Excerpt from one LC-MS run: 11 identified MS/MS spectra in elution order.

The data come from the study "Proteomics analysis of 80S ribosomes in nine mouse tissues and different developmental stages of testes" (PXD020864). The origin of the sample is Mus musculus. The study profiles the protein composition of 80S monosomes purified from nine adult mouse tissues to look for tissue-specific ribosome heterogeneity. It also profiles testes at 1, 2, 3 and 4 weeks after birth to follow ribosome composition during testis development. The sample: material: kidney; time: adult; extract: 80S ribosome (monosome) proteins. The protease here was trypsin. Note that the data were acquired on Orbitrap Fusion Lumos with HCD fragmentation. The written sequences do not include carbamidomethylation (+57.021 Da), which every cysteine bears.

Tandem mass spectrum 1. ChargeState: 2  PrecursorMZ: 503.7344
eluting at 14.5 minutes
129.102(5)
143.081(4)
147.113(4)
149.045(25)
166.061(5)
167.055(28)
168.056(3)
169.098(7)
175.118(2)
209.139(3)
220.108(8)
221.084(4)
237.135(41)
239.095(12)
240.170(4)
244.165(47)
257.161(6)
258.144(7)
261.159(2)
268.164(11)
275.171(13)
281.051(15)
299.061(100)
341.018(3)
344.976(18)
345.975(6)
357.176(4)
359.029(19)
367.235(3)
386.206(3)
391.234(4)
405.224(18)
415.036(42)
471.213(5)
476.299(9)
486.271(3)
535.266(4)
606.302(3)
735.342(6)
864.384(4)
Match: AAEEACSLR (prob. 90%)
Theoretical neutral mass: 1005.4549 Da | Matched intensity: 5% | Cleavages seen: 5 of 8 | Order not shown by the fragments: C6-L8
Peak labels: 175.118 -> y1 +R | 535.266 -> y4 +CSL | 606.302 -> y5 +A | 735.342 -> y6 +E | 864.384 -> y7 +E | 143.081 -> b2 +AA

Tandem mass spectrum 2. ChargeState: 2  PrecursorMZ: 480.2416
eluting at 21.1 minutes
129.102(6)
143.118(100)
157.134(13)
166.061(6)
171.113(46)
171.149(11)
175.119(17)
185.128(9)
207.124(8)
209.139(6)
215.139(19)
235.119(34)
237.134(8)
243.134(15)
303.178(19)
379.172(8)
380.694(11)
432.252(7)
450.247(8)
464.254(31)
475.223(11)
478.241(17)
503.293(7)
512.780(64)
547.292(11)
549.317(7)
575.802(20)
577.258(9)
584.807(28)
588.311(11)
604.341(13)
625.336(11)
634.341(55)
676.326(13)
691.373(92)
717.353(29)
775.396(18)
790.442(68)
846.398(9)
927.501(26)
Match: LEELGDQR (prob. 90%)
Theoretical neutral mass: 958.4720 Da | Matched intensity: 14% | Cleavages seen: 6 of 7 | Order not shown by the fragments: G5-D6
Peak labels: 175.119 -> y1 +R | 303.178 -> y2 +Q | 475.223 -> y4 +GD | 588.311 -> y5 +L | 717.353 -> y6 +E | 846.398 -> y7 +E | 243.134 -> b2 +LE | 215.139 -> a2

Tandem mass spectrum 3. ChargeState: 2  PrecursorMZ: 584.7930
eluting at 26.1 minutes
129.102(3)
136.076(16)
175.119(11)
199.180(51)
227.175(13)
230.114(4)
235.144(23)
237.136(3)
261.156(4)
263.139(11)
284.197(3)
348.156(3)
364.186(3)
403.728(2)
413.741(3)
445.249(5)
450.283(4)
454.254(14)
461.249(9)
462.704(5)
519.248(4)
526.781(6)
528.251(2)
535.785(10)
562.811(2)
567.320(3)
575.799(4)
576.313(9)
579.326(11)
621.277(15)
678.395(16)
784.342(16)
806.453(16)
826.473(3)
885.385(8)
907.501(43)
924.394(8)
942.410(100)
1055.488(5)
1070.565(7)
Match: LIGTYCGTQR (prob. 99%)
Theoretical neutral mass: 1167.5706 Da | Matched intensity: 56% | Cleavages seen: 7 of 9 | Order not shown by the fragments: G7-Q9
Peak labels: 175.119 -> y1 +R | 461.249 -> y4 +GTQ | 621.277 -> y5 +C | 784.342 -> y6 +Y | 885.385 -> y7 +T | 942.410 -> y8 +G | 1055.488 -> y9 +I | 528.251 -> y9^2+ | 227.175 -> b2 +LI | 284.197 -> b3 +G | 924.394 -> y8-H2O | 462.704 -> y8-H2O^2+ | 519.248 -> y9-H2O^2+ | 199.180 -> a2 | 230.114 -> internal TQ | 136.076 -> imm. Y
Likely co-fragmented peptide: VYTQVEFKR [z=2] - 263.139 -> b2 | 364.186 -> b3 | 450.283 -> y3 | 579.326 -> y4 | 678.395 -> y5 | 806.453 -> y6 | 907.501 -> y7 | 1070.565 -> y8

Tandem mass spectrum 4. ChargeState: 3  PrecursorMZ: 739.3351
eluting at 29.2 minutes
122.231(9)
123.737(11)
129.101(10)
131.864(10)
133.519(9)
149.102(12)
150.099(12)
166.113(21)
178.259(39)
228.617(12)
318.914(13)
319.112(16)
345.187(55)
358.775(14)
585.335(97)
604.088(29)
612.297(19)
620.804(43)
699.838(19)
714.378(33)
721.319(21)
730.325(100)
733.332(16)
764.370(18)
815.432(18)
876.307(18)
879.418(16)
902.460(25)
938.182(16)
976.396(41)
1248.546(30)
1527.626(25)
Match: (+42.01)-MERTEESAPGPGGADAASERR (prob. 90%)
Theoretical neutral mass: 2214.9924 Da | Matched intensity: 33% | Cleavages seen: 6 of 20 | Order not shown by the fragments: M1-R3, T4-E5, S7-A8, P9-D15, A16-E19
Peak labels: 166.113 -> y2^2+ +RR | 345.187 -> y6^2+ | 620.804 -> y13^2+ | 699.838 -> y15^2+ +SA | 764.370 -> y16^2+ +E | 879.418 -> y18^2+ +TE | 976.396 -> b8 | 1527.626 -> b15 | 612.297 -> y13-NH3^2+ | 733.332 -> precursor-H2O^3+

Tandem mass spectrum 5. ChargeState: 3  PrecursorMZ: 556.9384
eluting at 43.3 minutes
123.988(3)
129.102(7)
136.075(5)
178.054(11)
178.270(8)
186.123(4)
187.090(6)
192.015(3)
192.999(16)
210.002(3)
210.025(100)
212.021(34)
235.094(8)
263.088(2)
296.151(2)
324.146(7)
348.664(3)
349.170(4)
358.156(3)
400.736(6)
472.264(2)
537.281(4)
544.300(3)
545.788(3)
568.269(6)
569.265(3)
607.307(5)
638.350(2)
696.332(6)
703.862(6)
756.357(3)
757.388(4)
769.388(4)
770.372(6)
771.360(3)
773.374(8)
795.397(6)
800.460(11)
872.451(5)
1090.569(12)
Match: MMMGKPSQLQSQFR (prob. 90%)
Theoretical neutral mass: 1667.7946 Da | Matched intensity: 12% | Cleavages seen: 5 of 13 | Order not shown by the fragments: G4-K5, P6-Q10, S11-R14
Peak labels: 537.281 -> y4 | 1090.569 -> y9 | 545.788 -> y9^2+ | 638.350 -> y11^2+ +GK | 703.862 -> y12^2+ +M | 769.388 -> y13^2+ +M | 263.088 -> b2 +MM | 235.094 -> a2
Likely co-fragmented peptide: HWPFQVVNDGDKPK [z=3] - 324.146 -> b2 | 568.269 -> b4 | 696.332 -> b5 | 795.397 -> b6 | 872.451 -> y8

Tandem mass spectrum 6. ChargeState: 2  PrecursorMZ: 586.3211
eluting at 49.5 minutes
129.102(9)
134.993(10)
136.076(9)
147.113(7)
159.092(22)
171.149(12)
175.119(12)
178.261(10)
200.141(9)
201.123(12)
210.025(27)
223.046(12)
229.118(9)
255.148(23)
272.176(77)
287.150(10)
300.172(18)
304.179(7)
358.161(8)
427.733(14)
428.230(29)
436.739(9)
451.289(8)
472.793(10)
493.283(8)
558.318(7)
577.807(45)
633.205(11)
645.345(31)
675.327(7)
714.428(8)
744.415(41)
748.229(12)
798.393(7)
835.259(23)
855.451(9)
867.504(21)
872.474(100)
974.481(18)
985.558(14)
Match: WIQVSHVFR (prob. 99%)
Theoretical neutral mass: 1170.6298 Da | Matched intensity: 60% | Cleavages seen: 6 of 8 | Order not shown by the fragments: H6-F8
Peak labels: 175.119 -> y1 +R | 558.318 -> y4 +HVF | 645.345 -> y5 +S | 744.415 -> y6 +V | 872.474 -> y7 +Q | 436.739 -> y7^2+ | 985.558 -> y8 +I | 493.283 -> y8^2+ | 300.172 -> b2 +WI | 428.230 -> b3 +Q | 304.179 -> y2-H2O | 855.451 -> y7-NH3 | 427.733 -> y7-H2O^2+ | 272.176 -> a2 | 577.807 -> precursor-NH3^2+ | 159.092 -> imm. W

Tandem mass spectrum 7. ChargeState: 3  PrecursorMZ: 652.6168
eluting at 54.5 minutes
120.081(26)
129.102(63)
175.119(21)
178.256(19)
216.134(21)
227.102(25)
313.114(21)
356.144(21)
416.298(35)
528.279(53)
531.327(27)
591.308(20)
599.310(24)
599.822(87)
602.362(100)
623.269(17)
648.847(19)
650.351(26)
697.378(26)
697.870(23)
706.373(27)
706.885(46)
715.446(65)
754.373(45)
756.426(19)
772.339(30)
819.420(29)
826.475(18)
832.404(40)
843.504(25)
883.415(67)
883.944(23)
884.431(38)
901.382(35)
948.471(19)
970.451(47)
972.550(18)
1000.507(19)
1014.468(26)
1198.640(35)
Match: QSNFSFACLEAQEHCK (prob. 90%)
Theoretical neutral mass: 1954.8302 Da | Matched intensity: 16% | Cleavages seen: 4 of 15 | Order not shown by the fragments: Q1-F6, A7-C8, A11-K16
Peak labels: 772.339 -> y6 | 901.382 -> y7 +E | 1014.468 -> y8 +L | 623.269 -> y10^2+ +AC | 129.102 -> y1-H2O | 313.114 -> b3-NH3 | 120.081 -> imm. F

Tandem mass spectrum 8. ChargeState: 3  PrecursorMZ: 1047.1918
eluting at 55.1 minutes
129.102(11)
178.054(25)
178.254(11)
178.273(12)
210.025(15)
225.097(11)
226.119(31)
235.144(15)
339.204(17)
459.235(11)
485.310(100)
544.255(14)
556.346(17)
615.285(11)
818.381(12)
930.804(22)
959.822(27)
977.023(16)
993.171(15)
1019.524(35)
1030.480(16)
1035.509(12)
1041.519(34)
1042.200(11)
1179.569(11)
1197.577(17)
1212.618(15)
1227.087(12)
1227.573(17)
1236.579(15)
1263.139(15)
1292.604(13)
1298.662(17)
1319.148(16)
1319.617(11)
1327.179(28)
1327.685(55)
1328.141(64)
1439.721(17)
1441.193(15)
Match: YVSHGATGKGNDQVRFELTCYSLAPQIK (prob. 90%)
Theoretical neutral mass: 3138.5557 Da | Matched intensity: 70% | Cleavages seen: 9 of 27 | Order not shown by the fragments: Y1-V2, G8-D12, Q13-L23, P25-K28
Peak labels: 485.310 -> y4 | 556.346 -> y5 +A | 977.023 -> y16^2+ | 1212.618 -> y21^2+ | 1263.139 -> y22^2+ +T | 1298.662 -> y23^2+ +A | 1327.179 -> y24^2+ +G | 930.804 -> y25^3+ +H | 959.822 -> y26^3+ +S | 544.255 -> b5 | 615.285 -> b6 +A | 1292.604 -> b23^2+ | 1328.141 -> b24^2+ +A | 129.102 -> y1-H2O | 1227.087 -> b22-H2O^2+ | 1227.573 -> b22-NH3^2+ | 1319.148 -> b24-H2O^2+ | 1319.617 -> b24-NH3^2+ | 235.144 -> a2 | 1041.519 -> precursor-NH3^3+ | 225.097 -> internal SH | 226.119 -> internal PQ | 339.204 -> internal PQI | 1327.685 -> y24^2+ isotope

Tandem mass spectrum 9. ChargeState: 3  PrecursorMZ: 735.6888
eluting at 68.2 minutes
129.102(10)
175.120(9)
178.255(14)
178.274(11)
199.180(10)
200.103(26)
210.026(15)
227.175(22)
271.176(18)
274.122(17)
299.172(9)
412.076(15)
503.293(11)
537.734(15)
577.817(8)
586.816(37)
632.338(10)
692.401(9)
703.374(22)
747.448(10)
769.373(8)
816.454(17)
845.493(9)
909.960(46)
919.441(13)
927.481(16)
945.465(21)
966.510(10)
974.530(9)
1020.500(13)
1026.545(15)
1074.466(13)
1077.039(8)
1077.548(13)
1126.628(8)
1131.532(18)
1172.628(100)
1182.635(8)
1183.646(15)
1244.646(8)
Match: (+42.01)-MDNSGKQAEAMALLAEAERK (prob. 90%)
Theoretical neutral mass: 2204.0566 Da | Matched intensity: 15% | Cleavages seen: 5 of 19 | Order not shown by the fragments: M1-A10, M11-L13, A17-K20
Peak labels: 503.293 -> y4 | 632.338 -> y5 +E | 703.374 -> y6 +A | 816.454 -> y7 +L | 1074.466 -> b10 | 537.734 -> b10^2+ | 129.102 -> y1-H2O

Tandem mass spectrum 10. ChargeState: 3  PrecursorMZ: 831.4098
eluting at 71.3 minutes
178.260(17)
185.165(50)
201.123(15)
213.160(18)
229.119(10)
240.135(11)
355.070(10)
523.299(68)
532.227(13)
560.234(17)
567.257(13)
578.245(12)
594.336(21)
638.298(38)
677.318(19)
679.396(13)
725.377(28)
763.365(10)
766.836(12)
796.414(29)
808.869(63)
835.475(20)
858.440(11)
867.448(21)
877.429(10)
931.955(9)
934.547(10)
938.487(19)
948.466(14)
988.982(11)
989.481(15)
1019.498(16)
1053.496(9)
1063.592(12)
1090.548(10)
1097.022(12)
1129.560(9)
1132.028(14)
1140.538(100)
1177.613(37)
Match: LVSSENFDDYMKEVGVGFATRK (prob. 90%)
Theoretical neutral mass: 2491.2053 Da | Matched intensity: 46% | Cleavages seen: 9 of 21 | Order not shown by the fragments: L1-V2, F7-K12, G15-V16, G17-K22
Peak labels: 679.396 -> y6 | 835.475 -> y8 +GV | 934.547 -> y9 +V | 1063.592 -> y10 +E | 931.955 -> y16^2+ | 988.982 -> y17^2+ +N | 1053.496 -> y18^2+ +E | 1097.022 -> y19^2+ +S | 1140.538 -> y20^2+ +S | 213.160 -> b2 +LV | 523.299 -> y10-H2O^2+ | 1132.028 -> y20-NH3^2+ | 185.165 -> a2 | 201.123 -> internal EV-CO | 229.119 -> internal EV | 989.481 -> y17^2+ isotope

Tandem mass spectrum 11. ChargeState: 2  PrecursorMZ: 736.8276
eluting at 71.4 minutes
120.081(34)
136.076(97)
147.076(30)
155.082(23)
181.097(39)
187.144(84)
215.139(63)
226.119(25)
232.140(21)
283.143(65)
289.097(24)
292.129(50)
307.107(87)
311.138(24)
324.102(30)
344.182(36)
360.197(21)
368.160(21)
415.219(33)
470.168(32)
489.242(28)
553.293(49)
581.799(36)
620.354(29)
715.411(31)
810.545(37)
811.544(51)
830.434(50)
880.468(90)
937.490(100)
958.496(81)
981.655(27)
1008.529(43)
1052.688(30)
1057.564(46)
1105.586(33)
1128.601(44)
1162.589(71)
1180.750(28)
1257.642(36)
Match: GNQENVLTFYCQ (prob. 90%)
Theoretical neutral mass: 1471.6402 Da | Matched intensity: 17% | Cleavages seen: 3 of 11 | Order not shown by the fragments: G1-F9
Peak labels: 147.076 -> y1 +Q | 307.107 -> y2 +C | 470.168 -> y3 +Y | 289.097 -> y2-H2O | 120.081 -> imm. F | 136.076 -> imm. Y
Likely co-fragmented peptide: TLEAVQDLLEQGR [z=2] - 215.139 -> b2 | 232.140 -> y2 | 344.182 -> b3 | 360.197 -> y3 | 415.219 -> b4 | 489.242 -> y4 | 715.411 -> y6 | 830.434 -> y7 | 958.496 -> y8 | 1057.564 -> y9 | 1128.601 -> y10 | 1257.642 -> y11